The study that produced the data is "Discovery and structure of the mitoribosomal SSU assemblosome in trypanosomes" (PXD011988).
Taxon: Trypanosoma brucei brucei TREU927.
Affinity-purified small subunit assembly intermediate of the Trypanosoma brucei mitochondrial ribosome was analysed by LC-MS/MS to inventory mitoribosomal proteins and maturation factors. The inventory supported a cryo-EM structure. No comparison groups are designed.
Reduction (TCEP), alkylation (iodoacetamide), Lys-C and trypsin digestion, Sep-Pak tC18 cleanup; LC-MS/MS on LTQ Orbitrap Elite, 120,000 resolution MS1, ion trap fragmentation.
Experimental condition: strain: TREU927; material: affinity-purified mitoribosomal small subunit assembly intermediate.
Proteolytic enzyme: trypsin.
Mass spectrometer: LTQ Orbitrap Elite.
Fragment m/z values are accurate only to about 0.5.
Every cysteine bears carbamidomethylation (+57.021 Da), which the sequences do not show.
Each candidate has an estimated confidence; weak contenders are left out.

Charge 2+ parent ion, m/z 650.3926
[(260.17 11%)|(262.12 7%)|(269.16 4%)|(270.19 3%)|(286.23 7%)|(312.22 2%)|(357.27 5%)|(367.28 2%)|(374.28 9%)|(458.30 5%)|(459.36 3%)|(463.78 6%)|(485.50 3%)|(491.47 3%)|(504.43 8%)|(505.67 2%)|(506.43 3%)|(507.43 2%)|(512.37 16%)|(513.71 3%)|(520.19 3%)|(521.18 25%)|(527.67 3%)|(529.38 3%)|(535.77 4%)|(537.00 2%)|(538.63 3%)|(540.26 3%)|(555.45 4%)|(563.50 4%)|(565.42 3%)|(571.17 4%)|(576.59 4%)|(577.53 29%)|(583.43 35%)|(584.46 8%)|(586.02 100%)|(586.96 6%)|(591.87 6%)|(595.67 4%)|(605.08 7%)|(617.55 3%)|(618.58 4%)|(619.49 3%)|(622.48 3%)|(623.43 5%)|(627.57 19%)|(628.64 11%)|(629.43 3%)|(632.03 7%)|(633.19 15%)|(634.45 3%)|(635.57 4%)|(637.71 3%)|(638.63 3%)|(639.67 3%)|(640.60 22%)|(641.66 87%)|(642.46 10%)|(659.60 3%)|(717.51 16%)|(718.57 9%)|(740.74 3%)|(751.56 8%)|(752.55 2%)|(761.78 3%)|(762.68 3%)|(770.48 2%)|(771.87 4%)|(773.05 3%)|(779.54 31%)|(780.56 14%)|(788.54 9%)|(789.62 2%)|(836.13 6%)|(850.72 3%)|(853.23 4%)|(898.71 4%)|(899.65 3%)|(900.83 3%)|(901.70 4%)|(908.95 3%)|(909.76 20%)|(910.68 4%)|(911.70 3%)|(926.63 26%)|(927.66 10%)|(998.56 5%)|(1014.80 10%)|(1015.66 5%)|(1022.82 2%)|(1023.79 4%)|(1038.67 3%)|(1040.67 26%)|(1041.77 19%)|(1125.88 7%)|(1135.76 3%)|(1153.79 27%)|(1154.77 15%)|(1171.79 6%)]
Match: ERIIAPVFNLK
Assignment confidence: 0.99
Chemical formula: C61H102N16O15
Precursor error: -0.3 ppm
Protein: Large ribosomal subunit protein uL4m (Tb11.02.3810, Q385G8)
Position in protein: 3-13
Taxon: Trypanosoma brucei
Order taken from the database: P6-V7, L10-K11
Ion assignments: y2 (260.17); b2-NH3 (269.16); b2 (286.23); y3-NH3 (357.27); y3 (374.28); y4-NH3 (504.43); b4 (512.37); a5 (555.45); b5-H2O (565.42); b5 (583.43); b5 isotope (584.46); y10(2+) (586.02); p-H2O(2+) (641.66); y6 (717.51); y6 isotope (718.57); a7 (751.56); b7 (779.54); b7 isotope (780.56); y7 (788.54); y7 isotope (789.62); y8 (901.70); b8 (926.63); b8 isotope (927.66); y9 (1014.80); y9 isotope (1015.66); b9 (1040.67); b9 isotope (1041.77); b10-H2O (1135.76); b10 or y10-NH3 (1153.79)